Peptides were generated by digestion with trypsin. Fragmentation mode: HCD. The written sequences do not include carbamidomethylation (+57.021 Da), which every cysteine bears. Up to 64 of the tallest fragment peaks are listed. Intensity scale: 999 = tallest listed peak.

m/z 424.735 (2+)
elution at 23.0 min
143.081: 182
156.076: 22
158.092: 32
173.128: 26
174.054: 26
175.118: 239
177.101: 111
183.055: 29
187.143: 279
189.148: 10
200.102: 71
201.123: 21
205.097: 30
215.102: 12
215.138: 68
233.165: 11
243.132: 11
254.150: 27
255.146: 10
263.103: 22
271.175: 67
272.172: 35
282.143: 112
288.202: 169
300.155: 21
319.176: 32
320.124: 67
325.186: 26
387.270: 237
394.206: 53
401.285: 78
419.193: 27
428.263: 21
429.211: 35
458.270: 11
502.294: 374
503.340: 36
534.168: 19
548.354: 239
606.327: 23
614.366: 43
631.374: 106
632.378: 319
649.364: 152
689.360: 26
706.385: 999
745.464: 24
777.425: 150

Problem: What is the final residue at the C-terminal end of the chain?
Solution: Arginine, written R.

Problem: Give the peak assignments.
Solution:
143.081 b2
158.092 y1-NH3
175.118 y1
177.101 internal-GF-CO
200.102 b3
205.097 internal-GF
215.102 internal-N[Deamidated]V
263.103 internal-FN[Deamidated]
271.175 y2-NH3
288.202 y2
320.124 internal-GFN[Deamidated]
325.186 y5++
387.270 y3
419.193 internal-GFN[Deamidated]V
502.294 y4
649.364 y5
689.360 y6-NH3
706.385 y6
777.425 y7

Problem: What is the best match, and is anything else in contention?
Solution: {"AAGFN[Deamidated]VLR": "very high"}

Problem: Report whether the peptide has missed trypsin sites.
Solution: Missed sites: 0.

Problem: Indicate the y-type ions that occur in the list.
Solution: y1, y2, y3, y4, y5, y6 and y7.

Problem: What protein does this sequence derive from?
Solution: Heat shock 70 kDa protein 14 (HSPA14, Q0VDF9), residues 161 to 168.

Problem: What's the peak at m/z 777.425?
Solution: The m/z 777.425 peak is y7, meaning the last 7 residues (AGFNVLR), charge 1+.